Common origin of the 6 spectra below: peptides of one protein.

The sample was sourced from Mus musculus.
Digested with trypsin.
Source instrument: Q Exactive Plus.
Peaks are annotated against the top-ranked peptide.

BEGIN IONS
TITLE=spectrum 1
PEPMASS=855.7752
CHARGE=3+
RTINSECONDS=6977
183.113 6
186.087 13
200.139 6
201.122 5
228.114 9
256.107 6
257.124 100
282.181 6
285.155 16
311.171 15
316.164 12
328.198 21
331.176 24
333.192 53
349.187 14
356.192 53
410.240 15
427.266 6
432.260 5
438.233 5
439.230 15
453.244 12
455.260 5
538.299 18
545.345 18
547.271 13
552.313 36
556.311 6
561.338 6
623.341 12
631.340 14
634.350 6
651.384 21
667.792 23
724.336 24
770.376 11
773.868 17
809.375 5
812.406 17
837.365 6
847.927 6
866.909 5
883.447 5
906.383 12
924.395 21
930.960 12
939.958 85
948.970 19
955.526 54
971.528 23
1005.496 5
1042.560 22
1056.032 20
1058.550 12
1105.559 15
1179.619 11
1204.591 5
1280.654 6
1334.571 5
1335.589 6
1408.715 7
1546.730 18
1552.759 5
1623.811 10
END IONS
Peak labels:
| m/z | ion |
|---|---|
| 333.192 | y2 |
| 432.260 | y3 |
| 545.345 | y4 |
| 955.526 | y8 |
| 1042.560 | y9 |
| 1179.619 | y10 |
| 1280.654 | y11 |
| 1408.715 | y13 |
| 1623.811 | y16 |
| 812.406 | y16++ |
| 847.927 | y17++ |
| 948.970 | y18++ |
| 1005.496 | y19++ |
| 1056.032 | y20++ |
| 1105.559 | y21++ |
| 257.124 | b3 |
| 356.192 | b4 |
| 455.260 | b5 |
| 556.311 | b6 |
| 316.164 | y2-NH3 |
| 939.958 | y18-H2O++ |
| 438.233 | b5-NH3 |
| 538.299 | b6-H2O |
| 651.384 | b7-H2O |
| 328.198 | a4 |
| 427.266 | a5 |
| 183.113 | int. VT-H2O |
| 186.087 | int. GQ |
| 201.122 | int. VT |
| 285.155 | int. GQV |
| 623.341 | int. PPTDLV |
Call: AGQVVTIW[+15.9949]ASGAGATHSPPTDLVWK [very likely, 90%]

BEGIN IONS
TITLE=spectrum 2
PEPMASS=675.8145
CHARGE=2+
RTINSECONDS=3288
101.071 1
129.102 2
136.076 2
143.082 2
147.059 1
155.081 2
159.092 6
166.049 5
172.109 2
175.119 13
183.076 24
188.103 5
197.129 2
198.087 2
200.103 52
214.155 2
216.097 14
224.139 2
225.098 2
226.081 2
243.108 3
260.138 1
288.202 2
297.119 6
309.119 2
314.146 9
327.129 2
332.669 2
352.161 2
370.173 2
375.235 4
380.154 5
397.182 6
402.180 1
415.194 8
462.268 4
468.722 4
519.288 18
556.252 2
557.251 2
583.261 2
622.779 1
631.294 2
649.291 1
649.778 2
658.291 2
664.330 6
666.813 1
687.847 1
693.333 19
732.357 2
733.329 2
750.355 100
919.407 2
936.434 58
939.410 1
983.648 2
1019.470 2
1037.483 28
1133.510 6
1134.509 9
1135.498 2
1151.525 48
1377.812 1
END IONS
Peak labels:
| m/z | ion |
|---|---|
| 175.119 | y1 |
| 288.202 | y2 |
| 375.235 | y3 |
| 462.268 | y4 |
| 519.288 | y5 |
| 693.333 | y6 |
| 750.355 | y7 |
| 936.434 | y8 |
| 468.722 | y8++ |
| 1037.483 | y9 |
| 1151.525 | y10 |
| 200.103 | b2 |
| 314.146 | b3 |
| 415.194 | b4 |
| 658.291 | b6 |
| 733.329 | y7-NH3 |
| 919.407 | y8-NH3 |
| 1019.470 | y9-H2O |
| 1133.510 | y10-H2O |
| 631.294 | y11-H2O++ |
| 183.076 | b2-NH3 |
| 297.119 | b3-NH3 |
| 397.182 | b4-H2O |
| 583.261 | b5-H2O |
| 172.109 | a2 |
| 666.813 | precursor-H2O++ |
| 188.103 | int. NT-CO |
| 198.087 | int. NT-H2O |
| 216.097 | int. NT |
| 243.108 | int. QN |
| 402.180 | int. NTW |
| 101.071 | immonium Q |
| 159.092 | immonium W |
Call: AQNTWGC[+71.0371]GSSLR [very likely, 90%]

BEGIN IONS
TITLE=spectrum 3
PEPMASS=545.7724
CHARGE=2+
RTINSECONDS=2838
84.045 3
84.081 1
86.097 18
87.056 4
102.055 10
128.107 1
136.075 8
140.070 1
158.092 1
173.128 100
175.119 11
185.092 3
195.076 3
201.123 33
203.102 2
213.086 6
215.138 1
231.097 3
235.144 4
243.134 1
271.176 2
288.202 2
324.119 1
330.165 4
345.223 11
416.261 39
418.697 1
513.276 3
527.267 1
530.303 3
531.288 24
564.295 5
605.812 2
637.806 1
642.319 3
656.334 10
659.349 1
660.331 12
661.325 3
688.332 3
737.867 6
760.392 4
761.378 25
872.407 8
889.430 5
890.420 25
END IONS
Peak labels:
| m/z | ion |
|---|---|
| 175.119 | y1 |
| 288.202 | y2 |
| 345.223 | y3 |
| 416.261 | y4 |
| 531.288 | y5 |
| 660.331 | y6 |
| 761.378 | y7 |
| 890.420 | y8 |
| 201.123 | b2 |
| 330.165 | b3 |
| 158.092 | y1-NH3 |
| 271.176 | y2-NH3 |
| 642.319 | y6-H2O |
| 872.407 | y8-H2O |
| 173.128 | a2 |
| 203.102 | int. ET-CO |
| 213.086 | int. ET-H2O |
| 215.138 | int. LE-CO |
| 231.097 | int. ET |
| 243.134 | int. LE |
| 84.045 | immonium E-H2O |
| 86.097 | immonium L/I |
| 102.055 | immonium E |
Call: SLETEN[+0.9840]AGLR [near certain, 99%]

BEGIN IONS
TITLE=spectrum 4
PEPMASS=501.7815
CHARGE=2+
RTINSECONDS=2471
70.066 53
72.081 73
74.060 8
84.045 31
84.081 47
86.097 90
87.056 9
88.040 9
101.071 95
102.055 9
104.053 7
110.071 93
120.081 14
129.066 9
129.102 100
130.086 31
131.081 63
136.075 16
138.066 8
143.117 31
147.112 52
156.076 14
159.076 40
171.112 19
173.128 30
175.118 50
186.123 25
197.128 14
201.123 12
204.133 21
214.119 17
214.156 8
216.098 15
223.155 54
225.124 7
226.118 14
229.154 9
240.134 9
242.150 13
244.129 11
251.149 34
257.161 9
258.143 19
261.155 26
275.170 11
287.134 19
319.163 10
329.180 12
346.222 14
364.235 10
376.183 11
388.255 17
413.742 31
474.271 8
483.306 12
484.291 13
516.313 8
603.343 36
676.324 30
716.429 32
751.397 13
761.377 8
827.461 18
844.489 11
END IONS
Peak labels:
| m/z | ion |
|---|---|
| 147.112 | y1 |
| 275.170 | y2 |
| 388.255 | y3 |
| 516.313 | y4 |
| 603.343 | y5 |
| 716.429 | y6 |
| 844.489 | y7 |
| 159.076 | b2 |
| 287.134 | b3 |
| 129.102 | y1-H2O |
| 130.086 | y1-NH3 |
| 257.161 | y2-H2O |
| 258.143 | y2-NH3 |
| 827.461 | y7-NH3 |
| 413.742 | y7-H2O++ |
| 131.081 | a2 |
| 329.180 | int. QLS |
| 84.045 | immonium Q-NH3 |
| 84.081 | immonium K-NH3 |
| 86.097 | immonium L/I |
| 101.071 | immonium Q |
Call: SAQLSQLQK [near certain, 99%]

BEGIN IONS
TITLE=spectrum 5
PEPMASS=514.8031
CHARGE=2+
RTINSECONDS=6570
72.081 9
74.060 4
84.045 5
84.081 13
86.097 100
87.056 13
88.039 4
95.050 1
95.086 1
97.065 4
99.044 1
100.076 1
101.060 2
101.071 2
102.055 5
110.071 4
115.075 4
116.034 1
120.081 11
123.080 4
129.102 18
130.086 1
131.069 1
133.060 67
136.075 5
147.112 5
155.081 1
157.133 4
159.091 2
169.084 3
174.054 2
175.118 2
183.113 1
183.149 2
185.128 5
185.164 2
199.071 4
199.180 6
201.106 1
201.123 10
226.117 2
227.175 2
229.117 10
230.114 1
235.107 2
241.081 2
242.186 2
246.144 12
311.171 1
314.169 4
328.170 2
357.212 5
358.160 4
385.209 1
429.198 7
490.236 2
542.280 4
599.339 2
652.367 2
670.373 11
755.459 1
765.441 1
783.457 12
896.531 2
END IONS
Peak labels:
| m/z | ion |
|---|---|
| 133.060 | y1 |
| 246.144 | y2 |
| 242.186 | b2 |
| 357.212 | b3 |
| 599.339 | b5 |
| 670.373 | b6 |
| 783.457 | b7 |
| 116.034 | y1-NH3 |
| 229.117 | y2-NH3 |
| 542.280 | y5-NH3 |
| 652.367 | b6-H2O |
| 765.441 | b7-H2O |
| 755.459 | a7 |
| 157.133 | int. AL-CO |
| 185.128 | int. AL |
| 199.180 | int. LL-CO |
| 227.175 | int. LL |
| 314.169 | int. LEA |
| 358.160 | int. DLE |
| 429.198 | int. DLEA |
| 84.045 | immonium E-H2O |
| 84.081 | immonium K-NH3 |
| 86.097 | immonium L/I |
| 87.056 | immonium N |
| 88.039 | immonium D |
| 102.055 | immonium E |
Call: LKDLEALLN [near certain, 99%]

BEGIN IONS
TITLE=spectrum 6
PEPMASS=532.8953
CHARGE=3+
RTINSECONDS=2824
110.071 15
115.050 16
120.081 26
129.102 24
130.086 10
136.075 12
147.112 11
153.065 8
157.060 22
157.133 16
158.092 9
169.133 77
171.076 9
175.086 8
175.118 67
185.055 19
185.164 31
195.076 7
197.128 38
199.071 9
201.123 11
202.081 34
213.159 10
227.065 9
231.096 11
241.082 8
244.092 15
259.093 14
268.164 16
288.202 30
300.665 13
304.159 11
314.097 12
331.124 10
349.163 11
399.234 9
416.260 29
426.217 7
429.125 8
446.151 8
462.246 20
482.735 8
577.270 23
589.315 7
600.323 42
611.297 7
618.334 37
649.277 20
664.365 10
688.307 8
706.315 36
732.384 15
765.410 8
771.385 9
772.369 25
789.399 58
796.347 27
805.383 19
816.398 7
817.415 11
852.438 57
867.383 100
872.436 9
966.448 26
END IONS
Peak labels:
| m/z | ion |
|---|---|
| 175.118 | y1 |
| 288.202 | y2 |
| 416.260 | y3 |
| 618.334 | y4 |
| 732.384 | y5 |
| 789.399 | y6 |
| 202.081 | b2 |
| 331.124 | b3 |
| 446.151 | b4 |
| 158.092 | y1-NH3 |
| 399.234 | y3-NH3 |
| 600.323 | y4-H2O |
| 772.369 | y6-NH3 |
| 872.436 | y7-CH4SO |
| 185.055 | b2-NH3 |
| 314.097 | b3-NH3 |
| 429.125 | b4-NH3 |
Call: SNEDQSM[+15.9949]GNW[+15.9949]QIR [very likely, 90%]

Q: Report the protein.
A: Prelamin-A/C (Lmna, P48678).

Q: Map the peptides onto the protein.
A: SLETENAGLR (51-60), LKDLEALLN (134-142), SAQLSQLQK (303-311), SNEDQSMGNWQIR (458-470), AGQVVTIWASGAGATHSPPTDLVWK (491-515), AQNTWGCGSSLR (516-527).

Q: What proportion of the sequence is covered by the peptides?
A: In residues: 78 of 665, or 12%.